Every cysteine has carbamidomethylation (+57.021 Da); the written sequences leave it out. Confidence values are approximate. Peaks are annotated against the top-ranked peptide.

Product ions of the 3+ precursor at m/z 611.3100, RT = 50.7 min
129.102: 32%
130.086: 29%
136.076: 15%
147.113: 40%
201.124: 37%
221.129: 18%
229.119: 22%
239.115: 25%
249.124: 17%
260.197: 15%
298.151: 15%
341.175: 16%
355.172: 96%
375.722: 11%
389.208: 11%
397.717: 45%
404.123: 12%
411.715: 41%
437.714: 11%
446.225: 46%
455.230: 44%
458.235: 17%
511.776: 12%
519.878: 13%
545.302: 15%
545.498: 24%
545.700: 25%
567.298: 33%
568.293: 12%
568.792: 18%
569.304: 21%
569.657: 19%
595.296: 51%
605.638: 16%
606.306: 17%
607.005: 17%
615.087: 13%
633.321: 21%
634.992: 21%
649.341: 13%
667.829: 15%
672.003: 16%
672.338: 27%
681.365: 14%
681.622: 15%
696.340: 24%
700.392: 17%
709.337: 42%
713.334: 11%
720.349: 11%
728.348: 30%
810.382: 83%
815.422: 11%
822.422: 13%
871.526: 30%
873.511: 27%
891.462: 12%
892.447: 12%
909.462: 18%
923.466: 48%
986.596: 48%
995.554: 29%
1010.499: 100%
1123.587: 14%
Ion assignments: 129.102 = y(1)-H2O; 130.086 = y(1)-NH3; 147.113 = y(1); 201.124 = int(LS); 260.197 = y(2); 298.151 = b(5) 2+; 355.172 = b(6) 2+; 404.123 = int(NEC); 411.715 = b(7) 2+; 446.225 = b(8)-H2O 2+; 455.230 = b(8) 2+; 458.235 = b(4); 511.776 = b(9) 2+; 567.298 = y(4); 568.792 = b(10) 2+; 595.296 = b(5); 605.638 = prec-NH3 3+; 633.321 = b(11) 2+; 696.340 = y(5); 709.337 = b(6); 713.334 = b(12) 2+; 810.382 = y(6); 815.422 = y(13) 2+; 822.422 = b(7); 909.462 = b(8); 923.466 = y(7); 1010.499 = y(8); 1123.587 = y(9)
Peptide candidates:
  N(deam)SVRHNLSLNECFIK	0.99
Modified residues: deamidation on N1
Monoisotopic mass: 1830.9047 Da
Error: +1.9 ppm
Explained intensity: 57%
Backbone bonds with an ion: 12 of 14
Neutral mass: 1830.908 Da

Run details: Species: Homo sapiens. Experimental condition: strain: U2OS; treatment: hydroxyurea; time: 24 h; extract: His10-SUMO-2 conjugate purification (denaturing). Proteins were proteolysed with trypsin. Precursors were fragmented using HCD.